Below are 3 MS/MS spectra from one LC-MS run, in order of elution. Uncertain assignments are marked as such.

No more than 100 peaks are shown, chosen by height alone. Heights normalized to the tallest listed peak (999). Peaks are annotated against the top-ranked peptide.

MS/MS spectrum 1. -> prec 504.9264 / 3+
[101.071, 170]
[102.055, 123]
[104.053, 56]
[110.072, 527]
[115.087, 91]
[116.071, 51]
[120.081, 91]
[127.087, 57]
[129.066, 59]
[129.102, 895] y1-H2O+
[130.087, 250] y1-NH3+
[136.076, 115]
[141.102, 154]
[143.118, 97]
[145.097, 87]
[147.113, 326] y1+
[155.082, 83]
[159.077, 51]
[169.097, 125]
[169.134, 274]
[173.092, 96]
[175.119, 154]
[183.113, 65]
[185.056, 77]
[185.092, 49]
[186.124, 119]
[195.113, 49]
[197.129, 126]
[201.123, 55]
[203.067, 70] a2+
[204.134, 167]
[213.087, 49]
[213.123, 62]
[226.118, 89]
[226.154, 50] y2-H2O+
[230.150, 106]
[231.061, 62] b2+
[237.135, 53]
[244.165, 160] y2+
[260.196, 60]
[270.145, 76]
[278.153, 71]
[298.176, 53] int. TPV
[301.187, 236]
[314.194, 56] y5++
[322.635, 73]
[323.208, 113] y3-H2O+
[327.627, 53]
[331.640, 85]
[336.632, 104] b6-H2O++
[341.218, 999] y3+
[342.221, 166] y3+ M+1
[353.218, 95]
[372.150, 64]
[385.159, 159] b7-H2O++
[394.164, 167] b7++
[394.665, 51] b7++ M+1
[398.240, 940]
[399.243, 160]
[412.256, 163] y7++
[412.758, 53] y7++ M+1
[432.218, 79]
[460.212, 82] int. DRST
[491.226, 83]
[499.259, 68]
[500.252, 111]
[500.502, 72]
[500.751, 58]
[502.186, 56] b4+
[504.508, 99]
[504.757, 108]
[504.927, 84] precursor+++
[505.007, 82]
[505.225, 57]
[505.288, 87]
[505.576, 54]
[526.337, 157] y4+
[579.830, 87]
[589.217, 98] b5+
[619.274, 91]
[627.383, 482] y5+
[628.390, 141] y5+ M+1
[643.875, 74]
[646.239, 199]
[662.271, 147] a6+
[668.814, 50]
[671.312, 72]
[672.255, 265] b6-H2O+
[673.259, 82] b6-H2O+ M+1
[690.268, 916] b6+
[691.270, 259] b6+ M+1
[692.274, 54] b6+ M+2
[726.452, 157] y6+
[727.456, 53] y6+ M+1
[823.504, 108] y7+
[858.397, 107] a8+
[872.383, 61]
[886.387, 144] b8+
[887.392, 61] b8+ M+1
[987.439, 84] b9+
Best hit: DDDRSTPVTK[+57.0215]PPK
Assignment confidence: 90%
Mods: carbamidomethylation on K10 | Calculated mass: 1511.7580 Da | Error: -0.4 ppm | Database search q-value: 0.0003

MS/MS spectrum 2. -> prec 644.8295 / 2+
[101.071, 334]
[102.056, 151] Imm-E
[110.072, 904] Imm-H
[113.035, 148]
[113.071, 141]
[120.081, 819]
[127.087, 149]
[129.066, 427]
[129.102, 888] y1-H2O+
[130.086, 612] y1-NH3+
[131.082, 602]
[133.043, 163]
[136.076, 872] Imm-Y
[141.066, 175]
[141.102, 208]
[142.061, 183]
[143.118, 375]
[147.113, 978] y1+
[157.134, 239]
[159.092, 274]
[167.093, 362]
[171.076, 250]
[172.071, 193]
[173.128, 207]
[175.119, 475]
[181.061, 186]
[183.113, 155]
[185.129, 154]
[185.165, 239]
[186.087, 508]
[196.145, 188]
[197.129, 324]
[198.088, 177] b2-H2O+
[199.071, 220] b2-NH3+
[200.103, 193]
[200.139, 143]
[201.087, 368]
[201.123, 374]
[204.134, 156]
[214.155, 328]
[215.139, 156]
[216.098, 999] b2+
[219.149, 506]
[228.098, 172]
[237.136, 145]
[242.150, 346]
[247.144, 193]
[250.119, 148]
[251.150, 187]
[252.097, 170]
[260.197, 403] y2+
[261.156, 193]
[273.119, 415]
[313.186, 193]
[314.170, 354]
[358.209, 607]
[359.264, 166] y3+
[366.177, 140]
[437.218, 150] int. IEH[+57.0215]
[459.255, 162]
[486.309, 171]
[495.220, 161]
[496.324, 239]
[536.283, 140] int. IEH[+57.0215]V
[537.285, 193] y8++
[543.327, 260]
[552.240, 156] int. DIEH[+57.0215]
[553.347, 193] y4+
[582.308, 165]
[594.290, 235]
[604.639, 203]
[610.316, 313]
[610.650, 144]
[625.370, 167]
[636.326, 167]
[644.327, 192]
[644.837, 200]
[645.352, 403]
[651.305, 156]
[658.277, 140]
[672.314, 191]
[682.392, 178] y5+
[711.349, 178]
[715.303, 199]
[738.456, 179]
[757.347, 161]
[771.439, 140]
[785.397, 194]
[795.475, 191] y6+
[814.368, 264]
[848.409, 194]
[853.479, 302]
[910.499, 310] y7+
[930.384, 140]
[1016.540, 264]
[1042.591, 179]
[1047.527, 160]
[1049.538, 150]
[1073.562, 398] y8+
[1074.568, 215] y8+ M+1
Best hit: TNYDIEH[+57.0215]VIK
Assignment confidence: 35%
Next best: TNYD[+57.0215]IEHVIK (confidence 15%); TNYDIE[+57.0215]HVIK (confidence 15%)
The site of the modification is ambiguous.

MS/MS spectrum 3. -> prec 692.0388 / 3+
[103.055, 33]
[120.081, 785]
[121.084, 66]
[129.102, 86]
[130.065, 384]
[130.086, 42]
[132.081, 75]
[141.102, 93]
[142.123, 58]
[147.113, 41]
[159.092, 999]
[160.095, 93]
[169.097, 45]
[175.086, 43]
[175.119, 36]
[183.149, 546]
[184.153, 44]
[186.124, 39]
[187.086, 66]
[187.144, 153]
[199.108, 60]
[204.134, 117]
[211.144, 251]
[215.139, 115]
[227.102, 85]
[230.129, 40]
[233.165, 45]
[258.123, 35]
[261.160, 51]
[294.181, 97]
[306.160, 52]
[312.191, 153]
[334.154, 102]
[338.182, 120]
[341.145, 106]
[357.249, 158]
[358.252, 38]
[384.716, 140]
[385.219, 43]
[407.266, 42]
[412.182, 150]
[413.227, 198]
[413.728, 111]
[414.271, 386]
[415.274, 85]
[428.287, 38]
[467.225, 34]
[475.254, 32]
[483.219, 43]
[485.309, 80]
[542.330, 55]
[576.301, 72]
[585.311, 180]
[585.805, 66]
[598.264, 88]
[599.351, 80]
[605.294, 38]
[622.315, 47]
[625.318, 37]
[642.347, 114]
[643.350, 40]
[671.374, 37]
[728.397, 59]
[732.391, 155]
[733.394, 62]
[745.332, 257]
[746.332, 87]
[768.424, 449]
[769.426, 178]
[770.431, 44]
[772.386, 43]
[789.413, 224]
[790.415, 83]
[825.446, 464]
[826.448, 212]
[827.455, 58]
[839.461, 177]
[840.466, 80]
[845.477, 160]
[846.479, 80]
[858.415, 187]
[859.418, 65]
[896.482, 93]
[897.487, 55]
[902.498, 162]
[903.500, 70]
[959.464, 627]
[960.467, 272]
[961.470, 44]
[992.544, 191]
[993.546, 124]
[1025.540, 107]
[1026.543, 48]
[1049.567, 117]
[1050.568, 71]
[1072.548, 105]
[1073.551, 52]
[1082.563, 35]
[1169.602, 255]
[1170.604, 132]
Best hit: not identified

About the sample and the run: The study covers Homo sapiens and Mus musculus. The study profiles the proteome of exosomes and exomeres from cancer cell lines, tissue explants, plasma and other bodily fluids to find pan-exosome markers and cancer-specific exosomal protein biomarkers. Recorded for this sample: strain: 4T1 (breast cancer cell line); material: exosomes from cell culture supernatant; extract: sequential ultracentrifugation, tryptic digest. The peptides result from digestion with trypsin. Acquired with HCD fragmentation.